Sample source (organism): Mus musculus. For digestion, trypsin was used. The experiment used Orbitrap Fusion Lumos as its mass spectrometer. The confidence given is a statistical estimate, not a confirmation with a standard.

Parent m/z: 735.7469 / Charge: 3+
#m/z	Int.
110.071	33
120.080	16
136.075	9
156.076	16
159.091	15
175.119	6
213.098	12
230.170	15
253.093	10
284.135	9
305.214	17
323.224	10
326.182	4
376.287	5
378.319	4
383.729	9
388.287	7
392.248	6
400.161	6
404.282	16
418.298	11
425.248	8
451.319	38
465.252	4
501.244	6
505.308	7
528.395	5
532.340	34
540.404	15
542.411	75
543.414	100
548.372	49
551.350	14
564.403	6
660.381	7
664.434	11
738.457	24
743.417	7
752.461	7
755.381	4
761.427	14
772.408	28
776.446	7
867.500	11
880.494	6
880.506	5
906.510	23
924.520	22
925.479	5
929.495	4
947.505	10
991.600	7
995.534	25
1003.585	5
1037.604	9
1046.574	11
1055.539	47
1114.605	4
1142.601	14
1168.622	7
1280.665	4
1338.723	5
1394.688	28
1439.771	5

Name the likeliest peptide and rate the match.
1) (tmtpro)-LNPHTGLLPWPAGFQPR | 0.99

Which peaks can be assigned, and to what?
y1 +R 175.12, y7 772.41, y9 +PW 1055.54, y10 +L 1168.62, y12 +GL 1338.72, y13 +T 1439.77, b1 +(tmtpro)-L 418.30, b2 +N 532.34, b4++ +PH 383.73, b5 +T 867.50, b6 +G 924.52, b7 +L 1037.60, y7-NH3 755.38, b5-H2O++ 425.25, b6-H2O 906.51, internal PAGFQ 501.24, immonium H 110.07, immonium F 120.08, immonium W 159.09, cleaved tag 305.21
Looks chimeric with: (tmtpro)-VFITDDFHDMMPK(tmtpro) (3+, m/z 735.38): y1 451.32, y2 548.37, b2 551.35, b3 664.43, b5 880.51, y5 925.48, b6 995.53, b7 1142.60, b9 1394.69